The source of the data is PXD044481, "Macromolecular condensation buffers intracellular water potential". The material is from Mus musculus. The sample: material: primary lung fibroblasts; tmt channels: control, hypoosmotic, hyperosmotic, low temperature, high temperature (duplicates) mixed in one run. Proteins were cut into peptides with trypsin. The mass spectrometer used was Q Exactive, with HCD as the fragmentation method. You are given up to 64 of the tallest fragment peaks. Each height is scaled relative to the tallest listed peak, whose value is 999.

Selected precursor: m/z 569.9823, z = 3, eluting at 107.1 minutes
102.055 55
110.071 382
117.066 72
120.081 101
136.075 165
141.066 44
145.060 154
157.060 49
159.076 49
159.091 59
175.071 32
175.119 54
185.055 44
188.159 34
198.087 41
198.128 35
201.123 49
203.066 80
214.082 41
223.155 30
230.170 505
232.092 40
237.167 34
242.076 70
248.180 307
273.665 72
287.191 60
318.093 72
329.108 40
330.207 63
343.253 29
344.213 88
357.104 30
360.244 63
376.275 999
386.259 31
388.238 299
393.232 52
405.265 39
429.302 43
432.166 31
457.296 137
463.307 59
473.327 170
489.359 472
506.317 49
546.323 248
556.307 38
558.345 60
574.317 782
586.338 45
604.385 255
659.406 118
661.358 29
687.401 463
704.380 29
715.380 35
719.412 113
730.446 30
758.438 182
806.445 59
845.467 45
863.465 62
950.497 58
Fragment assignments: 117.07 -> SG-CO internal; 141.07 -> AS-H2O internal; 145.06 -> SG internal; 159.08 -> AS internal; 159.09 -> immonium W; 175.07 -> SD-CO internal; 185.06 -> SD-H2O internal; 203.07 -> SD internal; 214.08 -> SGS-H2O internal; 230.17 -> tag ion; 232.09 -> SGS internal; 287.19 -> b1; 318.09 -> SDD internal; 360.24 -> a2; 376.28 -> y1; 388.24 -> b2; 489.36 -> y2; 546.32 -> a3; 556.31 -> b3-H2O; 574.32 -> b3; 604.39 -> y3; 659.41 -> a4; 687.40 -> b4; 719.41 -> y4; 730.45 -> a5; 758.44 -> b5; 806.45 -> y5; 845.47 -> b6; 863.47 -> y6; 950.50 -> y7
Rank 1: [+229.1629]-GTWLASGSDDLK[+229.1629], high
Chemical formula: C70[13C]8H124N16[15N]2O24 | Mass error: +0.3 ppm | Explained intensity: 69% | Cleavages seen: 11 of 11 | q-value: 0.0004 | Taxon: Mus musculus